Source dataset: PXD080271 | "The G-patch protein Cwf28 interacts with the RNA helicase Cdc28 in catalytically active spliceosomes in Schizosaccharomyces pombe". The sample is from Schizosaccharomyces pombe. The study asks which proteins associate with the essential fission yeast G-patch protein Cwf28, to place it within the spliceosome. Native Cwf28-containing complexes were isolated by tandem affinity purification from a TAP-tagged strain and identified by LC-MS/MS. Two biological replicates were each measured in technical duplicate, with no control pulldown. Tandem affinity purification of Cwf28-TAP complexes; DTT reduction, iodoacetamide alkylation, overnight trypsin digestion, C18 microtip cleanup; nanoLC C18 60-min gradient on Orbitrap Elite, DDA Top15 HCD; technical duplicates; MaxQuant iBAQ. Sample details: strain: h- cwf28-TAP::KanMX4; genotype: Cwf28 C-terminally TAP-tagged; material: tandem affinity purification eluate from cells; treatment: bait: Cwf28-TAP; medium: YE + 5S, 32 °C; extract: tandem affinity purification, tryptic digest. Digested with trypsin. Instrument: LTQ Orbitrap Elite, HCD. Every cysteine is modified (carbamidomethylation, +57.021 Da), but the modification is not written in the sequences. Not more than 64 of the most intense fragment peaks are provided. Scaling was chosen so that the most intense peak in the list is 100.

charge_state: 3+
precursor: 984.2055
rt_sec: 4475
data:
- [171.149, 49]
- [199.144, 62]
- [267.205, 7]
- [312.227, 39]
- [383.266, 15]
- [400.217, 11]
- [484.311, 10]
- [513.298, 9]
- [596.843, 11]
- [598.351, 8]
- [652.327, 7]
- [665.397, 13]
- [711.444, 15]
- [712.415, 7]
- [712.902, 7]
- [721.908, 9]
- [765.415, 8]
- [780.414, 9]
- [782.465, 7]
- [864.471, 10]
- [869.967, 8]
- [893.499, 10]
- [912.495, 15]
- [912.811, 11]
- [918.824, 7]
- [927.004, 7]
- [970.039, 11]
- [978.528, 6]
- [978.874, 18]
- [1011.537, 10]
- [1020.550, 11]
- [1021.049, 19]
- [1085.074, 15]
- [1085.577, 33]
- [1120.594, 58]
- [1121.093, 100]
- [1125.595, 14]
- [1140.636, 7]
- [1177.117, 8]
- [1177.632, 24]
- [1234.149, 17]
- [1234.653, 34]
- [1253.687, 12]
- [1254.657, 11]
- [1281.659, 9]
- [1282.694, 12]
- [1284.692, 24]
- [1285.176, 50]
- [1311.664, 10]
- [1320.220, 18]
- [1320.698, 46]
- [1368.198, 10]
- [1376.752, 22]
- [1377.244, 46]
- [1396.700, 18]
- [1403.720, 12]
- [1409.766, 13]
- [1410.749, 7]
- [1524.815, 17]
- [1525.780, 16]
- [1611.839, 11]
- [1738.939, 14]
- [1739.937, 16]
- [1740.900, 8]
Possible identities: unassigned